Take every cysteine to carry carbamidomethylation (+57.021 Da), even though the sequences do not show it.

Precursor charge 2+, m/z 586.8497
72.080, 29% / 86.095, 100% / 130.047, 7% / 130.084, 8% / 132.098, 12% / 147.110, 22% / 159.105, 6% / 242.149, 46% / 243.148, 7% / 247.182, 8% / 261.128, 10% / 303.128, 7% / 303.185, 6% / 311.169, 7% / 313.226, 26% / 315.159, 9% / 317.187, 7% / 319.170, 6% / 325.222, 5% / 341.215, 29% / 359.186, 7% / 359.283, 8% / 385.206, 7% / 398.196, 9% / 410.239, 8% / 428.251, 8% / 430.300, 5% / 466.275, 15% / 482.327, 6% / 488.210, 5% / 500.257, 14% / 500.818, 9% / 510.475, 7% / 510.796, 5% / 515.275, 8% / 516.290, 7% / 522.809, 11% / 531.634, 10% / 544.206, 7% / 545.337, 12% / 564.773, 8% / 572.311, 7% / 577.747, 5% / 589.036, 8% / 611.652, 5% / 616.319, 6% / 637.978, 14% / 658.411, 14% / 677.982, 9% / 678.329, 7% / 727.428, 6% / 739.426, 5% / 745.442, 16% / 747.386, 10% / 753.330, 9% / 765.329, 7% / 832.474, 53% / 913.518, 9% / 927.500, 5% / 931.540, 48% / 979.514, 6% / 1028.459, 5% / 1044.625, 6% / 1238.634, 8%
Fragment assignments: 86.10 -> L/I immonium | 832.47 -> y8 | 931.54 -> y9 | 242.15 -> b3 | 341.22 -> b4 | 72.08 -> V immonium | 147.11 -> y1 | 745.44 -> y7 | 466.28 -> y9++ | 658.41 -> y6 | 522.81 -> y10++ | 913.52 -> y9-H2O | 410.24 -> b5-H2O | 428.25 -> b5 | 515.28 -> b6 | 130.08 -> y1-NH3 | 1044.63 -> y10 | 727.43 -> y7-H2O | 927.50 -> b10 | 430.30 -> y4
Sequences that fit: {"AGIVSSLDALVK": "99%"}
Precursor error: +3.1 ppm; Intensity explained: 56%; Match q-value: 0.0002

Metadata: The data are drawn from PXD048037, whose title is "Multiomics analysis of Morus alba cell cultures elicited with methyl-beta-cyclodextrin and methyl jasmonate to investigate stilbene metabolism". The sample is from Morus alba. Sample conditions: material: suspension culture cells; extract: total protein, phenol extraction, tryptic digest; time: 72 h. Digest: trypsin. These are CID spectra acquired on 6550 iFunnel Q-TOF LC/MS.